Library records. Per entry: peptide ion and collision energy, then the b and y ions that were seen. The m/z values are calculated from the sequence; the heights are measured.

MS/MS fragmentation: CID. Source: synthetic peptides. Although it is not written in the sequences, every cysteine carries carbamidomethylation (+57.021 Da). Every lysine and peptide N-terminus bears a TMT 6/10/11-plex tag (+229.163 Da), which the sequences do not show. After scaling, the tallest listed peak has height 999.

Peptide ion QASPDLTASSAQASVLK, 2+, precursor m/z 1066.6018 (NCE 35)
358.229	250	b(1)
376.276	270	y(1)
429.266	260	b(2)
489.360	280	y(2)
516.298	529	b(3)
516.816	100	y(8)^2
560.332	20	y(9)^2
588.428	100	y(3)
595.851	20	y(10)^2
613.351	20	b(4)
646.375	10	y(11)^2
675.460	290	y(4)
728.378	999	b(5)
746.497	280	y(5)
760.430	30	y(13)^2
808.956	30	y(14)^2
841.462	290	b(6)
874.556	210	y(6)
887.991	10	y(16)^2
942.509	320	b(7)
945.593	180	y(7)
1013.547	350	b(8)
1032.625	230	y(8)
1100.578	110	b(9)
1119.657	350	y(9)
1187.611	100	b(10)
1190.694	350	y(10)
1258.648	100	b(11)
1291.742	290	y(11)
1386.706	240	b(12)
1404.826	749	y(12)
1457.743	160	b(13)
1519.853	50	y(13)
1544.775	80	b(14)
1616.906	659	y(14)
1643.844	100	b(15)
1703.938	170	y(15)
1756.928	260	b(16)
1774.975	190	y(16)

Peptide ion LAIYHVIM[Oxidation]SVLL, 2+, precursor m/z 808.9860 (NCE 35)
343.254	40	b(1)
344.254	10	y(3)
414.291	20	b(2)
463.787	10	b(6)^2
464.270	10	y(8)^2
520.329	30	b(7)^2
527.375	20	b(3)
578.322	30	y(5)
593.846	110	b(8)^2
602.344	20	y(10)^2
637.862	110	y(11)^2
686.897	440	b(10)^2
690.439	30	b(4)
691.406	20	y(6)
743.439	999	b(11)^2
790.474	330	y(7)
827.498	20	b(5)
926.566	40	b(6)
927.533	20	y(8)
1039.650	30	b(7)
1273.718	10	b(9)
1274.718	20	y(11)
1372.786	20	b(10)

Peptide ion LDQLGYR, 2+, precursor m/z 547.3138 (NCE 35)
175.119	110	y(1)
318.677	10	y(5)^2
338.182	20	y(2)
343.254	80	b(1)
376.190	70	y(6)^2
395.204	40	y(3)
458.281	999	b(2)
508.288	70	y(4)
586.340	120	b(3)
636.346	809	y(5)
699.424	160	b(4)
751.373	150	y(6)
756.445	280	b(5)
919.509	240	b(6)

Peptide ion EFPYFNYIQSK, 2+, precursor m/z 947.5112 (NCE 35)
359.213	370	b(1)
376.276	100	y(1)
463.308	210	y(2)
506.281	539	b(2)
591.366	300	y(3)
603.334	60	b(3)
694.874	30	y(9)^2
704.450	260	y(4)
766.397	180	b(4)
768.408	150	y(10)^2
867.514	210	y(5)
913.466	190	b(5)
981.557	290	y(6)
1027.509	190	b(6)
1128.625	210	y(7)
1190.572	230	b(7)
1291.688	100	y(8)
1303.656	200	b(8)
1388.741	999	y(9)
1431.715	140	b(9)
1518.747	70	b(10)
1535.810	270	y(10)

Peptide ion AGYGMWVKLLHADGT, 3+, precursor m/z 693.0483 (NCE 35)
500.210	289	y(5)
521.292	12	b(3)
542.322	24	y(8)^2
578.314	72	b(4)
613.294	60	y(6)
676.383	205	b(8)^2
709.354	144	b(5)
726.378	60	y(7)
732.926	999	b(9)^2
789.468	867	b(10)^2
857.997	241	b(11)^2
860.458	12	y(13)^2
888.969	12	y(14)^2
893.516	12	b(12)^2
895.433	60	b(6)
951.029	12	b(13)^2
994.502	24	b(7)
1083.636	36	y(8)

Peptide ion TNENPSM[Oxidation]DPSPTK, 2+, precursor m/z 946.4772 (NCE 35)
376.276	44	y(1)
574.376	176	y(3)
661.408	15	y(4)
688.346	162	b(4)
758.461	999	y(5)
872.431	15	b(6)
873.488	73	y(6)
1019.467	44	b(7)
1134.494	543	b(8)
1204.608	73	y(9)
1318.651	44	y(10)

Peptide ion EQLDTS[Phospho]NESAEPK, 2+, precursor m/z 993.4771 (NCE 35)
359.213	60	b(1)
376.276	120	y(1)
473.328	999	y(2)
487.271	110	b(2)
502.267	10	y(7)^2
585.766	30	y(8)^2
600.355	100	b(3)
602.371	80	y(3)
673.408	90	y(4)
715.382	799	b(4)
750.345	20	y(11)^2
760.440	180	y(5)
814.374	30	y(12)^2
816.430	110	b(5)
889.483	70	y(6)
1003.526	130	y(7)
1170.524	40	y(8)
1226.514	90	b(8)
1271.572	140	y(9)
1313.546	10	b(9)
1384.583	30	b(10)
1386.599	40	y(10)
1499.683	30	y(11)
1513.626	310	b(11)
1610.678	40	b(12)

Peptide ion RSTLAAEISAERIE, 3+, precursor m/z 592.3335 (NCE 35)
237.155	10	b(2)^2
261.145	20	y(2)
273.648	20	y(4)^2
287.679	40	b(3)^2
344.221	60	b(4)^2
352.682	10	y(6)^2
379.740	190	b(5)^2
386.271	10	b(1)
409.224	20	y(7)^2
415.258	190	b(6)^2
417.246	140	y(3)
479.780	959	b(7)^2
536.322	340	b(8)^2
546.288	150	y(4)
574.351	20	b(3)
579.838	120	b(9)^2
601.325	10	y(11)^2
615.356	70	b(10)^2
617.325	300	y(5)
679.878	260	b(11)^2
687.435	80	b(4)
704.357	999	y(6)
757.928	40	b(12)^2
758.472	140	b(5)
814.470	50	b(13)^2
817.441	390	y(7)
829.509	100	b(6)
946.484	100	y(8)
958.552	250	b(7)
1017.521	60	y(9)
1071.636	20	b(8)
1088.558	30	y(10)
1201.642	10	y(11)

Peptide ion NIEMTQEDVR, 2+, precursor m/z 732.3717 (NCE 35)
274.187	539	y(2)
344.213	90	b(1)
389.214	30	y(3)
457.297	80	b(2)
518.257	10	y(4)
586.340	180	b(3)
646.315	10	y(5)
717.380	100	b(4)
747.363	30	y(6)
818.428	70	b(5)
878.404	100	y(7)
946.487	60	b(6)
1007.446	100	y(8)
1075.529	80	b(7)
1120.530	70	y(9)
1190.556	999	b(8)
1289.625	40	b(9)

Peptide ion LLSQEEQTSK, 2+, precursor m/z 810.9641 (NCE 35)
343.254	689	b(1)
376.276	330	y(1)
456.338	649	b(2)
463.308	400	y(2)
543.370	350	b(3)
564.355	400	y(3)
639.841	20	y(9)^2
671.429	340	b(4)
692.414	549	y(4)
800.472	440	b(5)
821.457	350	y(5)
929.514	420	b(6)
950.499	450	y(6)
1057.573	270	b(7)
1078.558	250	y(7)
1158.620	240	b(8)
1165.590	999	y(8)
1245.652	150	b(9)
1278.674	679	y(9)

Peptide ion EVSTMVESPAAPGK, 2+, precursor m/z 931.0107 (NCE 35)
359.213	110	b(1)
376.276	120	y(1)
433.297	30	y(2)
458.281	100	b(2)
530.350	999	y(3)
545.313	80	b(3)
601.387	180	y(4)
646.361	130	b(4)
672.424	50	y(5)
769.477	569	y(6)
777.401	290	b(5)
856.509	390	y(7)
876.470	380	b(6)
985.552	250	y(8)
1005.512	500	b(7)
1084.620	170	y(9)
1092.544	500	b(8)
1189.597	10	b(9)
1215.661	100	y(10)
1260.634	180	b(10)
1316.708	60	y(11)
1331.671	529	b(11)
1403.740	120	y(12)
1485.746	20	b(13)
1502.809	60	y(13)

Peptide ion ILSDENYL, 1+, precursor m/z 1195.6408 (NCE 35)
343.254	50	b(1)
456.338	150	b(2)
543.370	90	b(3)
658.397	779	b(4)
787.440	350	b(5)
853.394	30	y(7)
901.483	669	b(6)
1064.546	999	b(7)

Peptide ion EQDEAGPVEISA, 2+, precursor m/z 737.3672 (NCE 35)
290.171	210	y(3)
419.214	263	y(4)
602.298	158	b(3)
615.335	158	y(6)
672.356	631	y(7)
731.341	105	b(4)
743.393	105	y(8)
802.378	894	b(5)
859.399	684	b(6)
1055.521	947	b(8)
1184.563	999	b(9)
1297.647	105	b(10)